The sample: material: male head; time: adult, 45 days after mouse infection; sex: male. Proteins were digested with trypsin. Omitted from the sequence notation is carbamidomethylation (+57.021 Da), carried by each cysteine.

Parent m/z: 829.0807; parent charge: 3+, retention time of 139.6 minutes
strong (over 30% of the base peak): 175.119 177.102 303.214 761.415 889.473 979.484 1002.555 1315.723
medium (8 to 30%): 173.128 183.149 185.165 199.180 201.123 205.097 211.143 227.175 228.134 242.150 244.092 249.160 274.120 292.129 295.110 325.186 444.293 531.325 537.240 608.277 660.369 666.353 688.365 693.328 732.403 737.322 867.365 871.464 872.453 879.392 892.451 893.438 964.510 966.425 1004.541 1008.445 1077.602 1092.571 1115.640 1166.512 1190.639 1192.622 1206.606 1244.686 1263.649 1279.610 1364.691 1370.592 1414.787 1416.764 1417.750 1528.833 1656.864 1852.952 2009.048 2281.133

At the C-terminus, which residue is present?
That is arginine (R).

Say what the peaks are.
175.119 [y_1+ +R], 303.214 [y_2+ +K], 531.325 [y_4+ +LD], 660.369 [y_5+ +E], 761.415 [y_6+ +T], 889.473 [y_7+ +Q], 1002.555 [y_8+ +L], 1115.640 [y_9+ +L], 1244.686 [y_10+ +E], 1315.723 [y_11+ +A], 1414.787 [y_12+ +V], 1528.833 [y_13+ +N], 2281.133 [y_21+], 205.097 [b_2+ +GF], 292.129 [b_3+ +S], 1370.592 [b_14+], 871.464 [y_7-H2O+], 872.453 [y_7-NH3+], 274.120 [b_3-H2O+], 177.102 [a_2+], 199.180 [LL-CO internal], 227.175 [LL internal], 242.150 [LQ internal], 244.092 [ADG internal]

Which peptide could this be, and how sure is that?
GFSADGVEGHNVAELLQTELDKR, confident

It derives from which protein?
Hexokinase (Q26609), residues 163 to 185.

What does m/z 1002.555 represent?
The identity of the m/z 1002.555 peak is y_8+: the last 8 residues (LQTELDKR), charge 1+.

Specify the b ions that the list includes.
b2, b3 and b14.